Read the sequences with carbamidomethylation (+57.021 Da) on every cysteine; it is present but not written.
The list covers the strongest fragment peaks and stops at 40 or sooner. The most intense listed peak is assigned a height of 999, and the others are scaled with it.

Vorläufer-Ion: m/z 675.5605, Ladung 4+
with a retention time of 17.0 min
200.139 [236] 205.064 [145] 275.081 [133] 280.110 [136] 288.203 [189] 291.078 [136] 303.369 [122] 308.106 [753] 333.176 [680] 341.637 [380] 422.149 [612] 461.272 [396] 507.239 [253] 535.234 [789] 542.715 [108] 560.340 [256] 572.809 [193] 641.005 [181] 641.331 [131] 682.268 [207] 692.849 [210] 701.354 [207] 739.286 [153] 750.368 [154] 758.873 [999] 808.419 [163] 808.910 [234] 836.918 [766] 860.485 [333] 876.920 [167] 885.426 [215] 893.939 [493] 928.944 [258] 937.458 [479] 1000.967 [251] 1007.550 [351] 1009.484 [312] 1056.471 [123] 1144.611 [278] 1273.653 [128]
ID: FCNIM(ox)GSSNGVDQEHFSNVVKGEK [very strong]
Molecular formula: C113H175N33O40S2 | Precursor mass error: +0.5 ppm | Bonds covered: 17 of 23 | From protein: Tropomodulin-3 (TMOD3, Q9NYL9) | Organism: Homo sapiens | Measured neutral mass: 2698.213 Da
Explained peaks:
- internal M(ox)G, 205.064
- internal CN, 275.081
- a2, 280.110
- b2, 308.106
- y3, 333.176
- b3, 422.149
- y4, 461.272
- a4, 507.239
- b4, 535.234
- y5, 560.340
- y10^2, 572.809
- b5, 682.268
- y12-NH3^2, 692.849
- y12^2, 701.354
- b6, 739.286
- y13^2, 758.873
- y15^2, 836.918
- y8, 860.485
- y16-NH3^2, 885.426
- y16^2, 893.939
- y17-NH3^2, 928.944
- y17^2, 937.458
- y19-NH3^2, 1000.967
- y9, 1007.550
- y19^2, 1009.484
- y10, 1144.611
- y11, 1273.653

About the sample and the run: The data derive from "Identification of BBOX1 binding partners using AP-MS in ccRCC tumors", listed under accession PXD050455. Sample species: Homo sapiens. Conditions of this sample: material: cell-derived xenograft tumor; extract: HA-agarose immunoprecipitate, tryptic digest. Digestion was done with trypsin. Which instrument and fragmentation? Q Exactive HF and HCD.